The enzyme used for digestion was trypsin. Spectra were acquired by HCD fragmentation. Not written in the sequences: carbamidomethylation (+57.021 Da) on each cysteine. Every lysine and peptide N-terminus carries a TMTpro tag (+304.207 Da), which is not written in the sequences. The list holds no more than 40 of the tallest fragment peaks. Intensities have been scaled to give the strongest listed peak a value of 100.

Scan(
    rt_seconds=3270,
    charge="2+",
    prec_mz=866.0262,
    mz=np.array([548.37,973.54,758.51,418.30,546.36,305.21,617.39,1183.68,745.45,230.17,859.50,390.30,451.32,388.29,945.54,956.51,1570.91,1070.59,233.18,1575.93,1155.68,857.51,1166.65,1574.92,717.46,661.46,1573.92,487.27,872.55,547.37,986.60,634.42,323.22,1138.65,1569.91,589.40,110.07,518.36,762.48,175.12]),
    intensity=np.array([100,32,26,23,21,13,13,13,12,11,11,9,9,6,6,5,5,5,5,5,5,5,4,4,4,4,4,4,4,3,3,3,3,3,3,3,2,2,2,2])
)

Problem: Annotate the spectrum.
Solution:
451.32: y1 +K
548.37: y2 +P
661.46: y3 +L
758.51: y4 +P
872.55: y5 +N
986.60: y6 +N
418.30: b1 +L
546.36: b2 +Q
617.39: b3 +A
745.45: b4 +Q
859.50: b5 +N
973.54: b6 +N
1070.59: b7 +P
1183.68: b8 +L
956.51: b6-NH3
1166.65: b8-NH3
390.30: a1
518.36: a2
589.40: a3
717.46: a4
945.54: a6
1155.68: a8
857.51: p-NH3++
305.21: intact tag

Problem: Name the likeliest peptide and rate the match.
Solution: LQAQNNPLPK (0.99)

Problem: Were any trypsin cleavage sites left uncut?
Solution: It has none.

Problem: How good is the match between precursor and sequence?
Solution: A theoretical m/z of 866.0241 puts the error at +2.5 ppm.

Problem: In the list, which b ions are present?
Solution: b1, b2, b3, b4, b5, b6, b7 and b8.